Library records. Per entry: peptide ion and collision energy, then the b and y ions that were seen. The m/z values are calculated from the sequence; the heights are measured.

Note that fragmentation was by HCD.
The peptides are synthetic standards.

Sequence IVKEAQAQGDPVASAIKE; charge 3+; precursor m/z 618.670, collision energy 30
148.06(30) [y(1)],213.16(150) [b(2)],276.16(200) [y(2)],335.20(40) [b(6)++]
370.72(50) [b(7)++],389.24(60) [y(3)],407.74(380) [y(8)++],434.75(20) [b(8)++]
460.28(40) [y(4)],465.25(10) [y(9)++],470.30(30) [b(4)],520.77(60) [b(10)++]
541.33(30) [b(5)],547.31(150) [y(5)],618.35(1000) [y(6)],618.83(280) [b(12)++]
657.34(20) [y(13)++],669.39(100) [b(6)],717.41(90) [y(7)],740.43(90) [b(7)]
814.47(460) [y(8)],821.43(130) [y(16)++],868.49(40) [b(8)],870.96(40) [y(17)++]
929.49(40) [y(9)],986.52(180) [y(10)],1040.54(160) [b(10)],1114.57(30) [y(11)]
1185.61(20) [y(12)]

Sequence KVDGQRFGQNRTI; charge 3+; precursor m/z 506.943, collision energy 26
228.17(54) [b(2)],343.20(36) [b(3)],588.82(322) [y(10)++],646.33(1000) [y(11)++]
695.86(929) [y(12)++]

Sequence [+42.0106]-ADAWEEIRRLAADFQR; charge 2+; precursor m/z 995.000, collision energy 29
175.12(130) [y(1)],300.12(20) [b(3)],303.18(20) [y(2)],450.25(820) [y(3)]
565.27(50) [y(4)],566.82(30) [y(9)++],623.36(170) [y(10)++],687.88(190) [y(11)++]
707.35(30) [y(6)],770.38(230) [b(13)++],820.43(60) [y(7)],880.96(1000) [y(14)++]
907.94(320) [b(15)++],938.48(50) [y(15)++],976.53(70) [y(8)],1013.47(60) [b(8)]
1169.57(20) [b(9)],1539.76(210) [b(13)]

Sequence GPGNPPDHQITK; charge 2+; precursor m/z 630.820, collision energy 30
147.11(50) [y(1)],155.08(110) [b(2)],212.10(60) [b(3)],248.16(110) [y(2)]
326.15(480) [b(4)],361.24(40) [y(3)],419.72(30) [y(7)++],423.20(30) [b(5)]
468.25(380) [y(8)++],489.30(30) [y(4)],525.27(60) [y(9)++],553.78(30) [y(10)++]
602.31(60) [y(11)++],626.36(110) [y(5)],635.28(20) [b(7)],741.39(30) [y(6)]
772.34(20) [b(8)],838.44(230) [y(7)],900.40(30) [b(9)],935.49(1000) [y(8)]
1013.48(50) [b(10)],1049.54(20) [y(9)],1106.56(70) [y(10)],1114.53(20) [b(11)]

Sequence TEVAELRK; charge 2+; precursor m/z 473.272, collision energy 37
147.11(233) [y(1)],231.10(1000) [b(2)],303.21(67) [y(2)],308.69(67) [y(5)++]
330.17(50) [b(3)],358.23(67) [y(6)++],416.30(433) [y(3)],545.34(217) [y(4)]
616.38(833) [y(5)],715.45(900) [y(6)],799.43(33) [b(7)],844.49(50) [y(7)]